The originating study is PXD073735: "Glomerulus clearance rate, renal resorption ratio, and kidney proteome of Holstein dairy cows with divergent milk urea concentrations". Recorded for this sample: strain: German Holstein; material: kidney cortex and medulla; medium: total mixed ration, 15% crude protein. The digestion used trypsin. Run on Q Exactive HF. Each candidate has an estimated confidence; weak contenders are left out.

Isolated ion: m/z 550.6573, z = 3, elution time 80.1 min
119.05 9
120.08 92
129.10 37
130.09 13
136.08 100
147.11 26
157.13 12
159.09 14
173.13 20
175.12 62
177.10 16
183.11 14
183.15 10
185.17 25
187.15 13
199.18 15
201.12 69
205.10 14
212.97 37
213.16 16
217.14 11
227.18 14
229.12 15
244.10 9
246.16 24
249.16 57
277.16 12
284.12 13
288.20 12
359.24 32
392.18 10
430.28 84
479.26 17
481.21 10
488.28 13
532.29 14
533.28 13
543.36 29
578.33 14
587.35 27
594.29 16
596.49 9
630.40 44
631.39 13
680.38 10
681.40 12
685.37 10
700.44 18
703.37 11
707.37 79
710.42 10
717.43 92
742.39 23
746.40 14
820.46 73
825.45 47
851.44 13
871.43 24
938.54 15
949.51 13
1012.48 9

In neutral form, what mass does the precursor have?
1648.950 Da. Working: subtract the proton mass 1.00728 from the m/z, then multiply by 3.

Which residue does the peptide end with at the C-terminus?
Arginine, symbol R.

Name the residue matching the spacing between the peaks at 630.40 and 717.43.
The peaks are 87.03 apart, matching serine (S) with residue mass 87.03.

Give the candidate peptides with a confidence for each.
1. ILHDVELLSSLALAR | 0.99

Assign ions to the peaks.
y1 at 175.12; a2 at 199.18; b2 at 227.18; y2 at 246.16; y3 at 359.24; y4 at 430.28; b4 at 479.26; int HDVE at 481.21; y5 at 543.36; b5 at 578.33; y6 at 630.40; b6 at 707.37; y7 at 717.43; b7 at 820.46
Probably mixed in: YLDFVFAVK, 2+, precursor 551.30. Ions: y1 at 147.11; b2 at 277.16; b3 at 392.18; y6 at 710.42; y7 at 825.45; y8 at 938.54